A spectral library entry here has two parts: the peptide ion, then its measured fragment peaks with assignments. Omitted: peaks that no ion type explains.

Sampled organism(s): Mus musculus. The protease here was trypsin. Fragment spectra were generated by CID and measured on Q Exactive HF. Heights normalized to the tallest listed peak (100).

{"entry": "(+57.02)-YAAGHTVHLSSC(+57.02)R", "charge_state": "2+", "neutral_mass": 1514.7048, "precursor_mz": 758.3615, "mz": [292.127,363.166,422.183,509.213,529.251,557.246,622.296,640.286,658.296,739.357,858.423,959.471,1096.527,1153.552,1224.588,1278.608,1295.624,1515.711], "intensity": [2,1,1,5,2,1,6,2,3,1,6,5,4,5,7,1,5,100], "annotation": ["b2","b3","y3","y4","a5","b5","y5","b6-H2O","b6","b7-H2O","y7","y8","y9","y10","y11","y12-NH3","y12","parent"]}
Reliability: 0.90

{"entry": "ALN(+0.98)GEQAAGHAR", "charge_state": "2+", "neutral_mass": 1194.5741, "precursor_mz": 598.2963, "mz": [246.154,302.097,347.174,383.207,440.235,448.721,466.718,494.246,497.230,506.230,511.272,562.775,582.309,668.285,710.373,839.411,993.445,1011.462], "intensity": [5,11,6,6,58,11,6,10,9,10,49,16,47,5,69,9,8,100], "annotation": ["y2","internal N(+0.98)GE","y7-NH3²⁺","y3","y4","y9²⁺","b10-H2O²⁺","y5-NH3","y10-H2O²⁺","y10²⁺","y5","y11²⁺","y6","b7-NH3","y7","y8","y10-H2O","y10"]}
Reliability: 0.99